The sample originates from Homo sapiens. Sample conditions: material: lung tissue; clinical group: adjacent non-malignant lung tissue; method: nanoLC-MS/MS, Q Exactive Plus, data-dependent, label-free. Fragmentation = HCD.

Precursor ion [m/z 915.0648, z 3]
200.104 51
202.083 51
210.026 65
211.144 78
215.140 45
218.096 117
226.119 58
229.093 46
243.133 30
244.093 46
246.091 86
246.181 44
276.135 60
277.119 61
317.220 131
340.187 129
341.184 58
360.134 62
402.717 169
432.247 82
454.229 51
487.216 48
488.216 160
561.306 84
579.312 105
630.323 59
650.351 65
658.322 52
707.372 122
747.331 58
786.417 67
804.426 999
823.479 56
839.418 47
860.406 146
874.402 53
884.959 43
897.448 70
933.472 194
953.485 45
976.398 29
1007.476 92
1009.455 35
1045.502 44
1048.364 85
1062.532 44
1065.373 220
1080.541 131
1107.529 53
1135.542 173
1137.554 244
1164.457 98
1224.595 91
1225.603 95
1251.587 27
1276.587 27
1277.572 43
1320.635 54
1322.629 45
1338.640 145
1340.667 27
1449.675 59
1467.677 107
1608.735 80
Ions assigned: 202.083 (int. NS), 211.144 (int. PL), 215.140 (int. IE-CO), 226.119 (int. PGA), 229.093 (int. GGN), 243.133 (int. IE), 244.093 (int. EN), 276.135 (int. GAF), 277.119 (int. FE), 317.220 (y3), 340.187 (int. PLE), 402.717 (y8^2), 432.247 (y4), 454.229 (int. NPLE), 488.216 (int. PGAFD), 561.306 (y5-H2O), 579.312 (y5), 650.351 (y6), 707.372 (y7), 786.417 (y8-H2O), 804.426 (y8), 839.418 (y16^2), 933.472 (y9), 1048.364 (b9-H2O), 1062.532 (y10-H2O), 1080.541 (y10), 1137.554 (y11), 1224.595 (y12), 1225.603 (y12 iso1), 1320.635 (y13-H2O), 1338.640 (y13), 1449.675 (y14-H2O), 1467.677 (y14)
Peptide matches:
  [+43.0058]-MNC[+57.0215]IEM[+15.9949]GGNPLENSGFEPGAFDGLK - uncertain
  [+43.0058]-M[+15.9949]NC[+57.0215]IEMGGNPLENSGFEPGAFDGLK - outside chance
Same sequence; the site is what is uncertain.
Protein: Biglycan (BGN, P21810) | Organism: Homo sapiens | Neutral mass: 2742.173 Da